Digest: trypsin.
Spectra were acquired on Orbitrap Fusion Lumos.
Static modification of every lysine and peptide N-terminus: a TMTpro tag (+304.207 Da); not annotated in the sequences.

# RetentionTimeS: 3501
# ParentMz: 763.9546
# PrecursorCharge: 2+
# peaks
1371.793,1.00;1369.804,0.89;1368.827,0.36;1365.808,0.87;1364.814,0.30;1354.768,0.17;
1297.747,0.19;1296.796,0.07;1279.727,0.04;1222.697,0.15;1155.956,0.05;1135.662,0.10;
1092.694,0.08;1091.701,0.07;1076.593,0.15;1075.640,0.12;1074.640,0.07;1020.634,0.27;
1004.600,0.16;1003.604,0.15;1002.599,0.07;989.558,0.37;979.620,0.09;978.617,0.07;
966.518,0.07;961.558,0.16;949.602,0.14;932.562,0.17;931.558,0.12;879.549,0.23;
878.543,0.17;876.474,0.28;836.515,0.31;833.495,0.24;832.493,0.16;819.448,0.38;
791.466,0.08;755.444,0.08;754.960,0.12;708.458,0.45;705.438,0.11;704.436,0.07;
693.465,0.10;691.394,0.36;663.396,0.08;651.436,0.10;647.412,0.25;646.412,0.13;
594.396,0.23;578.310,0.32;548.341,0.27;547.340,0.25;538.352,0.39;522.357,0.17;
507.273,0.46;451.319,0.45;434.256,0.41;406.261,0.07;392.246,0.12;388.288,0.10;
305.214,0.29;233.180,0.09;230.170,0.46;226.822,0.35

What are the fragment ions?
y1 = 451.319, y2 = 538.352, y3 = 651.436, y4 = 708.458, y5 = 836.515, y6 = 949.602, y7 = 1020.634, y8 = 1135.662, b1 = 392.246, b2 = 507.273, b3 = 578.310, b4 = 691.394, b5 = 819.448, b6 = 876.474, b7 = 989.558, b8 = 1076.593, y7-NH3 = 1003.604, a4 = 663.396, a7 = 961.558, p-NH3^2 = 755.444, intact tag = 305.214, y7-NH3+i = 1004.600

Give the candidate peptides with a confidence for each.
SDALQGLSK (confidence 99%)

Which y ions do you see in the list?
y1, y2, y3, y4, y5, y6, y7 and y8.